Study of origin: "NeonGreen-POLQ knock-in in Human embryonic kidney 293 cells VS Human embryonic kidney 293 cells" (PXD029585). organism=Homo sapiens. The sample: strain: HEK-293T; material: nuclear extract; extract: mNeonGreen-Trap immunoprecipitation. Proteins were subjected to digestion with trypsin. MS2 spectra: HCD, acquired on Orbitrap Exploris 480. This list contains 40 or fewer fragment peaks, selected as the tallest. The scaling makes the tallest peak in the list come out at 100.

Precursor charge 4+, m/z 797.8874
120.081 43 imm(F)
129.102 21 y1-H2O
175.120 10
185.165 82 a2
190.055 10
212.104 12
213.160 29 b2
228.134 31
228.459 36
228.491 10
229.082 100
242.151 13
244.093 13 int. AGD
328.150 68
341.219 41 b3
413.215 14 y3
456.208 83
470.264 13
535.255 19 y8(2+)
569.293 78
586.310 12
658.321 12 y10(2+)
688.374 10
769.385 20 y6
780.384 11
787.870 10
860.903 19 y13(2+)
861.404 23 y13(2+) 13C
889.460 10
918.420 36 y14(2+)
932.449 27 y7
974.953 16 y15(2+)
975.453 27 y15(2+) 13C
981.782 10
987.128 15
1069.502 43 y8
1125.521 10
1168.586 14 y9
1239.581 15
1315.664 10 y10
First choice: IVQAGDKDLDGQLDFEEFVHYLQDHEK
Probability correct: 90%
Molecular formula: C142H210N36O48; Intensity explained: 47%; Backbone bonds with an ion: 11 of 26; Organism: Homo sapiens; Neutral mass: 3187.520 Da